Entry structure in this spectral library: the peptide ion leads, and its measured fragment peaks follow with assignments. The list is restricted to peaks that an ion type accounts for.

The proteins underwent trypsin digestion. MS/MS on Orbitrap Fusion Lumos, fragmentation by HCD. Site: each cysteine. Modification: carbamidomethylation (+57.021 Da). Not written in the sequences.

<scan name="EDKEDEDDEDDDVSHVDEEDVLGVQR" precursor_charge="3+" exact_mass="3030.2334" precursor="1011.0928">
<peaks>
<ion mz="1159.56" intensity="100" assignment="y10"/>
<ion mz="1258.63" intensity="60" assignment="y11"/>
<ion mz="175.12" intensity="38" assignment="y1"/>
<ion mz="1044.54" intensity="33" assignment="y9"/>
<ion mz="671.42" intensity="32" assignment="y6"/>
<ion mz="1482.73" intensity="27" assignment="y13"/>
<ion mz="459.27" intensity="21" assignment="y4"/>
<ion mz="1395.69" intensity="20" assignment="y12"/>
<ion mz="915.49" intensity="19" assignment="y8"/>
<ion mz="786.45" intensity="19" assignment="y7"/>
<ion mz="502.21" intensity="17" assignment="b4"/>
<ion mz="484.21" intensity="17" assignment="b4-H2O"/>
<ion mz="698.35" intensity="17" assignment="y12++"/>
<ion mz="572.35" intensity="16" assignment="y5"/>
<ion mz="355.16" intensity="14" assignment="b3-H2O"/>
<ion mz="599.23" intensity="13" assignment="b5-H2O"/>
<ion mz="373.17" intensity="13" assignment="b3"/>
<ion mz="245.08" intensity="12" assignment="b2"/>
<ion mz="741.86" intensity="11" assignment="y13++"/>
<ion mz="303.18" intensity="10" assignment="y2"/>
</peaks>
</scan>
Chance of being right: 99%

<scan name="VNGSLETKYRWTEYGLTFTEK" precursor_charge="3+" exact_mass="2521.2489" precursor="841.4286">
<peaks>
<ion mz="962.49" intensity="100" assignment="y15++ M+1"/>
<ion mz="147.11" intensity="96" assignment="y1"/>
<ion mz="129.10" intensity="94" assignment="y1-H2O"/>
<ion mz="1026.51" intensity="88" assignment="y16++"/>
<ion mz="1155.08" intensity="85" assignment="y19++"/>
<ion mz="377.20" intensity="79" assignment="y3"/>
<ion mz="120.08" intensity="77" assignment="imm F"/>
<ion mz="961.99" intensity="66" assignment="y15++"/>
<ion mz="214.12" intensity="64" assignment="b2"/>
<ion mz="258.15" intensity="64" assignment="y2-H2O"/>
<ion mz="625.32" intensity="55" assignment="y5"/>
<ion mz="1083.55" intensity="53" assignment="y17++ M+1"/>
<ion mz="130.09" intensity="52" assignment="y1-NH3"/>
<ion mz="847.42" intensity="52" assignment="y13++"/>
<ion mz="276.16" intensity="52" assignment="y2"/>
<ion mz="524.27" intensity="49" assignment="y4"/>
<ion mz="136.08" intensity="49" assignment="imm Y"/>
<ion mz="911.46" intensity="44" assignment="y14++"/>
<ion mz="1212.10" intensity="44" assignment="y20++"/>
<ion mz="795.43" intensity="41" assignment="y7"/>
<ion mz="197.09" intensity="36" assignment="b2-NH3"/>
<ion mz="1126.57" intensity="33" assignment="y18++"/>
<ion mz="1083.05" intensity="32" assignment="y17++"/>
<ion mz="271.14" intensity="30" assignment="b3"/>
<ion mz="172.07" intensity="30" assignment="NG internal"/>
<ion mz="173.13" intensity="26" assignment="SL-CO internal"/>
<ion mz="186.12" intensity="26" assignment="a2"/>
<ion mz="1374.66" intensity="23" assignment="y11"/>
<ion mz="340.16" intensity="23" assignment="b4-H2O"/>
<ion mz="953.48" intensity="23" assignment="y15-NH3++"/>
<ion mz="1018.01" intensity="22" assignment="y16-NH3++"/>
<ion mz="1203.59" intensity="22" assignment="y20-NH3++"/>
<ion mz="835.75" intensity="22" assignment="parent-NH3+++"/>
<ion mz="201.12" intensity="22" assignment="SL internal"/>
</peaks>
</scan>
Chance of being right: 99%

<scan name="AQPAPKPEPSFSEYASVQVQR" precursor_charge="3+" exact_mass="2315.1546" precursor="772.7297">
<peaks>
<ion mz="716.41" intensity="100" assignment="y6"/>
<ion mz="787.45" intensity="87" assignment="y7"/>
<ion mz="200.10" intensity="74" assignment="b2"/>
<ion mz="226.16" intensity="68" assignment="PK internal"/>
<ion mz="950.51" intensity="60" assignment="y8"/>
<ion mz="183.08" intensity="52" assignment="b2-NH3"/>
<ion mz="530.31" intensity="41" assignment="y4"/>
<ion mz="1723.84" intensity="34" assignment="y15"/>
<ion mz="1167.58" intensity="34" assignment="y10 M+1"/>
<ion mz="136.08" intensity="33" assignment="imm Y"/>
<ion mz="1059.04" intensity="29" assignment="y19++"/>
<ion mz="629.38" intensity="28" assignment="y5"/>
<ion mz="1166.59" intensity="24" assignment="y10"/>
<ion mz="975.00" intensity="23" assignment="y17++"/>
<ion mz="1497.74" intensity="21" assignment="y13"/>
<ion mz="169.10" intensity="21" assignment="PA internal"/>
<ion mz="1079.55" intensity="19" assignment="y9"/>
<ion mz="175.12" intensity="18" assignment="y1"/>
<ion mz="620.34" intensity="17" assignment="PAPKPE internal"/>
<ion mz="402.25" intensity="17" assignment="y3"/>
<ion mz="120.08" intensity="16" assignment="imm F"/>
<ion mz="141.10" intensity="14" assignment="PA-CO internal"/>
<ion mz="303.18" intensity="14" assignment="y2"/>
<ion mz="1149.56" intensity="12" assignment="y10-NH3"/>
<ion mz="862.42" intensity="12" assignment="y15++"/>
<ion mz="749.37" intensity="11" assignment="y13++"/>
<ion mz="575.28" intensity="10" assignment="y10-NH3++"/>
<ion mz="227.10" intensity="10" assignment="PE internal"/>
<ion mz="452.25" intensity="10" assignment="PKPE internal"/>
<ion mz="1366.67" intensity="9" assignment="b13"/>
<ion mz="394.25" intensity="8" assignment="PAPK internal"/>
<ion mz="207.11" intensity="7" assignment="SF-CO internal"/>
<ion mz="217.08" intensity="7" assignment="SE internal"/>
<ion mz="297.19" intensity="7" assignment="APK internal"/>
<ion mz="286.15" intensity="6" assignment="y2-NH3"/>
<ion mz="368.19" intensity="6" assignment="b4"/>
<ion mz="933.49" intensity="6" assignment="y8-NH3"/>
<ion mz="235.11" intensity="6" assignment="SF internal"/>
<ion mz="1010.52" intensity="6" assignment="y18++"/>
<ion mz="1003.52" intensity="5" assignment="b10"/>
<ion mz="926.47" intensity="5" assignment="y16++"/>
<ion mz="513.28" intensity="5" assignment="y4-NH3"/>
<ion mz="228.14" intensity="5" assignment="VQ internal"/>
<ion mz="172.11" intensity="5" assignment="a2"/>
<ion mz="297.16" intensity="5" assignment="b3"/>
<ion mz="1313.65" intensity="4" assignment="y11"/>
</peaks>
</scan>
Chance of being right: 99%